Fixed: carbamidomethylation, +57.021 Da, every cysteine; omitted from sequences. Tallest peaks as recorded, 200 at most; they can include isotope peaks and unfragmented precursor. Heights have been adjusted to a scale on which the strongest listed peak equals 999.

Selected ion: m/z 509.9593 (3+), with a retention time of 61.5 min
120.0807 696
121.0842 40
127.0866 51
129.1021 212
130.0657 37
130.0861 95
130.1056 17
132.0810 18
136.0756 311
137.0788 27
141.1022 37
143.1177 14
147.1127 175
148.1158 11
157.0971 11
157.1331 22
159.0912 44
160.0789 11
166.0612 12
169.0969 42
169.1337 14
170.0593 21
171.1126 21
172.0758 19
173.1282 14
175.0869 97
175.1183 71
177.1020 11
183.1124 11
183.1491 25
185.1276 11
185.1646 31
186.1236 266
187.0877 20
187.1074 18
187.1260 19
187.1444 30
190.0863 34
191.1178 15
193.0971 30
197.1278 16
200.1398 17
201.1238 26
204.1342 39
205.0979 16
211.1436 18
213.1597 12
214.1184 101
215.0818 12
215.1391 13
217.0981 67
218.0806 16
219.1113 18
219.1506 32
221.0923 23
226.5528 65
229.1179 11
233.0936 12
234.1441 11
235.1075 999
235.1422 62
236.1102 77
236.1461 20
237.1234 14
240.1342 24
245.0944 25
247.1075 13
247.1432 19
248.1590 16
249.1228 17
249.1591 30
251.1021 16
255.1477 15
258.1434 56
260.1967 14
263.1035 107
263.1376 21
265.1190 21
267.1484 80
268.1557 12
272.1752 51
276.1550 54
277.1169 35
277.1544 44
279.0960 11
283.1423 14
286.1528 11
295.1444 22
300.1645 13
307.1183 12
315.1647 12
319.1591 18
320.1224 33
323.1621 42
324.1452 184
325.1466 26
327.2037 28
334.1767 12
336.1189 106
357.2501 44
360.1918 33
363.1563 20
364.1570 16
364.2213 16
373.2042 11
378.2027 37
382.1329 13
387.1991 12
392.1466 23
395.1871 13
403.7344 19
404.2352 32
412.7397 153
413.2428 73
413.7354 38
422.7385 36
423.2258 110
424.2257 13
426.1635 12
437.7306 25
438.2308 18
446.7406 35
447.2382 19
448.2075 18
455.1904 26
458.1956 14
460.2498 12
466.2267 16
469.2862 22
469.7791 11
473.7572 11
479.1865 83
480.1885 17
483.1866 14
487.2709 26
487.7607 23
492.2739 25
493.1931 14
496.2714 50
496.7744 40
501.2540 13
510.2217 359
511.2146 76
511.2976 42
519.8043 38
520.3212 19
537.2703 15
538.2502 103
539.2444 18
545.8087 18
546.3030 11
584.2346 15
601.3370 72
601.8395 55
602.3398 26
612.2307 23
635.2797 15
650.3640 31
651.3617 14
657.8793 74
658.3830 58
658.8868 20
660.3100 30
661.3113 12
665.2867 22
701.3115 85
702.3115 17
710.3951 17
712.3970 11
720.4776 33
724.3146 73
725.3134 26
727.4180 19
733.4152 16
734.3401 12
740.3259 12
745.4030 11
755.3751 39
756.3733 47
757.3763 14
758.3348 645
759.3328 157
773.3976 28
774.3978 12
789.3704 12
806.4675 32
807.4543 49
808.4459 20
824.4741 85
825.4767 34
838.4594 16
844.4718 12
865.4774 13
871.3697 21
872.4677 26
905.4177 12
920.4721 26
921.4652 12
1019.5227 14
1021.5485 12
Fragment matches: imm. Y at 136.08; a2 at 186.12; y7++ at 412.74; b2 at 214.12; y7 at 824.47; y11++ at 657.88; y7++ isotope at 413.24; y10++ at 601.34; y1 at 175.12; y11++ isotope at 658.38; y10++ isotope at 601.84; y7-NH3 at 807.45; y9++ at 519.80; y7 isotope at 825.48; y7-H2O at 806.47; b3 at 327.20; imm. Y isotope at 137.08; y10++ 2nd isotope at 602.34; y8++ at 469.29; y11++ 2nd isotope at 658.89; y7-H2O++ at 403.73; y6 at 727.42; a2 isotope at 187.13; y6-NH3 at 710.40
Proposed peptide: NVLYTIPPALRDR, probability 95%
Modifications: none | Bonds covered: 7 of 12 | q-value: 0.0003 | Protein: Lon protease (lon, H9UA14) | Residues: 498-510 | Organism: Fervidobacterium pennivorans | Observed mass: 1526.856 Da | Peptide ends: one end was not made by the enzyme | Order not shown by the fragments: N1-V2, P8-D12

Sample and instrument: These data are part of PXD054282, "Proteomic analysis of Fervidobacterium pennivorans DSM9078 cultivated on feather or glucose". The origin of the sample is Fervidobacterium pennivorans DSM 9078. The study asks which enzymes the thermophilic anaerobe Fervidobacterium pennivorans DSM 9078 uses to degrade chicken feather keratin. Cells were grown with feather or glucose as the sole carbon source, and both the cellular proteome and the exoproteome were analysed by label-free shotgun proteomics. Sample details: strain: DSM 9078; genome: CP003260. Digestion was done with trypsin. Mass spectrometer used: Orbitrap Exploris 480.